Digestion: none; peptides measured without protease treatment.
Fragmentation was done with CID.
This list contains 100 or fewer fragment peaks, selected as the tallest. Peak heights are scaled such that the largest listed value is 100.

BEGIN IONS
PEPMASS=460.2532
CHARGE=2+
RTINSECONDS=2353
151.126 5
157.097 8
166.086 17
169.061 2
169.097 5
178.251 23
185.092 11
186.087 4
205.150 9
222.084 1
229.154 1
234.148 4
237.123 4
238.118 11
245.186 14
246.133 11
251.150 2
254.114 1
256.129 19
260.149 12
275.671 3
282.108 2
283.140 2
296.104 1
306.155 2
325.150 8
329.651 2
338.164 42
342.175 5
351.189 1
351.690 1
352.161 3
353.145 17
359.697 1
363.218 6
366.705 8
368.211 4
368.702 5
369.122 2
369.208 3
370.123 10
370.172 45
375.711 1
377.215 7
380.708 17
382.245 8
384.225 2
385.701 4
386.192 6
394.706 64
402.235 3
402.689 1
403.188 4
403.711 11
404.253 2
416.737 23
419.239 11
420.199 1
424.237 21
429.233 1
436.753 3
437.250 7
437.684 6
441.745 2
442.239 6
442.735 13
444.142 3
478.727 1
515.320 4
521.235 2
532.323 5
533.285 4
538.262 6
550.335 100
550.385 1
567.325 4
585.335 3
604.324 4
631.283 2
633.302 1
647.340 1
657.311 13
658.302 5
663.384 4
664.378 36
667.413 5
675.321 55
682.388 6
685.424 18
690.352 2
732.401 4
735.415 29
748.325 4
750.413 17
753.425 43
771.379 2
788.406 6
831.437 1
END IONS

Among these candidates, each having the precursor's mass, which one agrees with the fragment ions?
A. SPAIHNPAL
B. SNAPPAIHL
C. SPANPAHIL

C; SPANPAHIL. Totals of matched b and y ions: 9 for A, 8 for B and 16 for C.

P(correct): 0.99
Fragment ions:
| m/z | ion |
|---|---|
| 157.097 | a2 |
| 185.092 | b2 |
| 186.087 | AN internal |
| 238.118 | b3-H2O |
| 245.186 | y2 |
| 251.150 | HI internal |
| 256.129 | b3 |
| 275.671 | y5++ |
| 283.140 | PAN internal |
| 306.155 | PAH internal |
| 329.651 | b7-NH3++ |
| 338.164 | b7++ |
| 342.175 | a4 |
| 352.161 | b4-H2O |
| 353.145 | b4-NH3 |
| 359.697 | y7-NH3++ |
| 368.211 | y7++ |
| 370.172 | b4 |
| 382.245 | y3 |
| 385.701 | b8-H2O++ |
| 386.192 | b8-NH3++ |
| 394.706 | b8++ |
| 416.737 | y8++ |
| 419.239 | PAHI internal |
| 420.199 | NPAH internal |
| 521.235 | b6-NH3 |
| 538.262 | b6 |
| 550.335 | y5 |
| 657.311 | b7-H2O |
| 664.378 | y6 |
| 675.321 | b7 |
| 735.415 | y7 |
| 771.379 | b8-NH3 |
| 788.406 | b8 |
Probable second peptide in the scan: APSLKNAAF (2+), giving y1 166.086, b2 169.097, y2 237.123, y6 663.384, b7 682.388, y7 750.413, b8 753.425